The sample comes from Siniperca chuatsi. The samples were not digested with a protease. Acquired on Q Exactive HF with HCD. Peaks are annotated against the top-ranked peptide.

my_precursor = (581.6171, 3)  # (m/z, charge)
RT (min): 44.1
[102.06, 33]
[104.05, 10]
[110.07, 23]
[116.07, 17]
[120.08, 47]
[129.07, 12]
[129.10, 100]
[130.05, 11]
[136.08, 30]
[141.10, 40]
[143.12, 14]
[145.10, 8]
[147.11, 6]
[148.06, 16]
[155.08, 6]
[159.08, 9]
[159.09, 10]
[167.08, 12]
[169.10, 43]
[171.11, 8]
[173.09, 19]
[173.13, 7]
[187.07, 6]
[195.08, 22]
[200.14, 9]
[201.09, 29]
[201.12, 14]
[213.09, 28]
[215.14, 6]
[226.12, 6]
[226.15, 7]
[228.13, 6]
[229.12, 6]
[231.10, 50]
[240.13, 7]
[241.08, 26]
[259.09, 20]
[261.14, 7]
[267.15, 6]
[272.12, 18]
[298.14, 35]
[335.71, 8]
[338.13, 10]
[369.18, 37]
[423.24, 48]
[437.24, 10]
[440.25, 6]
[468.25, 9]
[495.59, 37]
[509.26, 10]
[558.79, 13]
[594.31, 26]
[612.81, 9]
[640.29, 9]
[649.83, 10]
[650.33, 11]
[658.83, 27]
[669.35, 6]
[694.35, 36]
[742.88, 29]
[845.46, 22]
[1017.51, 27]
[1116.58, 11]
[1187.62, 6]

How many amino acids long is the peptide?
The peptide is 15 residues long.

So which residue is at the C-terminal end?
Glutamate, i.e. E.

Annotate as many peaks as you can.
y1 +E at 148.06 | y2 +I at 261.14 | y6 at 845.46 | y6++ at 423.24 | y8 +GD at 1017.51 | y8++ at 509.26 | y9 +V at 1116.58 | y9++ at 558.79 | y10 +A at 1187.62 | y10++ at 594.31 | y11++ +E at 658.83 | y12++ +A at 694.35 | y13++ +P at 742.88 | y13+++ at 495.59 | b2 +EE at 259.09 | y1-H2O at 130.05 | y11-H2O++ at 649.83 | b2-H2O at 241.08 | b3-H2O at 338.13 | a1 at 102.06 | a2 at 231.10 | internal AVG at 228.13 | internal AEA at 272.12 | internal EPA at 298.14 | internal PAEA at 369.18 | internal PAEAV at 468.25 | W immonium at 159.09

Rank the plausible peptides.
#1 EEPAEAVGDWRKNIE - very high, 99%